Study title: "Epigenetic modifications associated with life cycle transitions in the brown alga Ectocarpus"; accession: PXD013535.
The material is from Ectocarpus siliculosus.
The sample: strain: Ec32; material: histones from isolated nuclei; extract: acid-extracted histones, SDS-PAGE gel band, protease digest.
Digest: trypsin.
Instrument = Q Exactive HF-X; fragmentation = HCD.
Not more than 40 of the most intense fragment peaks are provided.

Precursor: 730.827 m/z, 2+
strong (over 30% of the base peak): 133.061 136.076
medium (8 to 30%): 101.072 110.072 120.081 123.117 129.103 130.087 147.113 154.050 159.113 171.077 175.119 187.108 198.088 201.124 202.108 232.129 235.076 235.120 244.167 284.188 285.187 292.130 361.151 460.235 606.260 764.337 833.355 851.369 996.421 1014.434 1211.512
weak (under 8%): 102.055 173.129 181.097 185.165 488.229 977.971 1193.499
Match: HPWDDISYQSVN
Est. probability: 99%
Modifications: none; Matched intensity: 57%; Cleavages seen: 6 of 11; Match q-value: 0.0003; Measured neutral mass: 1459.639 Da; Residues the ladder does not order: H1-P2, W3-I6, Q9-S10
Ion assignments: {"immonium Q": 101.072, "immonium H": 110.072, "y1": 133.061, "immonium Y": 136.076, "int(SV-CO)": 159.113, "int(IS-CO)": 173.129, "int(SV)": 187.108, "int(IS)": 201.124, "y2": 232.129, "b2": 235.120, "int(YQ)": 292.130, "b10-H2O^2": 606.260, "b6": 764.337, "b7-H2O": 833.355, "b7": 851.369, "b8-H2O": 996.421, "b8": 1014.434, "b10-H2O": 1211.512}